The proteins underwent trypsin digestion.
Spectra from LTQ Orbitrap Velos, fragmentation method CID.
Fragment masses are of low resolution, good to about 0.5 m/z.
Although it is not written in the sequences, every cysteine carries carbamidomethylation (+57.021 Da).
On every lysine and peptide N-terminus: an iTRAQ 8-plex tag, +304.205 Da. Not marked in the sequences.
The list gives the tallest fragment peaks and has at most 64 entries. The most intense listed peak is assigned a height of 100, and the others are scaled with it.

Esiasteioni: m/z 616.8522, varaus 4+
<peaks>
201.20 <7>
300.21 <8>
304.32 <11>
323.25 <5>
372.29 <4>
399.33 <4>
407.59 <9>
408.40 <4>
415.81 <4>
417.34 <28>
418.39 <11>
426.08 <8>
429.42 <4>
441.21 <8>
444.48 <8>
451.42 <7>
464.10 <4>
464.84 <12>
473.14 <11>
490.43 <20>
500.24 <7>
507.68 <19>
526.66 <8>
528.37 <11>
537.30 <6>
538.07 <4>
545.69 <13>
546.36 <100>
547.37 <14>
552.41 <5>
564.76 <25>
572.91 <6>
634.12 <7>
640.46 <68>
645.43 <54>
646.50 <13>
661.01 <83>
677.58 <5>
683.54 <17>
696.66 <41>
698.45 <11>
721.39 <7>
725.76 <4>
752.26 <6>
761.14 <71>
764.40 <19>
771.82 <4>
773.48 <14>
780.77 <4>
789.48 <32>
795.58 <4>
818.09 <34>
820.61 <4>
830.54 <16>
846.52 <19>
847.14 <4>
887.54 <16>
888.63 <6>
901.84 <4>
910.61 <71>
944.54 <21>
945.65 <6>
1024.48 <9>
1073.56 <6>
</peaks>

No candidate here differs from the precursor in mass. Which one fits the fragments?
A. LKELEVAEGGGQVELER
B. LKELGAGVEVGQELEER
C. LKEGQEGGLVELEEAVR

Option: A; peptide: LKELEVAEGGGQVELER.

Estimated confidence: near certain, 99%
Annotation:
- y2, 304.32
- y5 2+, 323.25
- y3-H2O, 399.33
- y7 2+, 415.81
- y3, 417.34
- y8 2+, 444.48
- y9 2+, 473.14
- b3 2+, 490.43
- y4-H2O or y10-H2O 2+, 528.37
- y10 2+, 537.30
- y4, 546.36
- y4 isotope, 547.37
- y11 2+, 572.91
- y5, 645.43
- y5 isotope, 646.50
- b6 2+, 661.01
- b7 2+, 696.66
- b8 2+, 761.14
- y6, 773.48
- b9 2+, 789.48
- b10 2+, 818.09
- y7, 830.54
- b11 2+, 846.52
- y8, 887.54
- y8 isotope, 888.63
- b12 2+, 910.61
- y9, 944.54
- y9 isotope, 945.65
- y16 2+ or b14 2+, 1024.48
- y10, 1073.56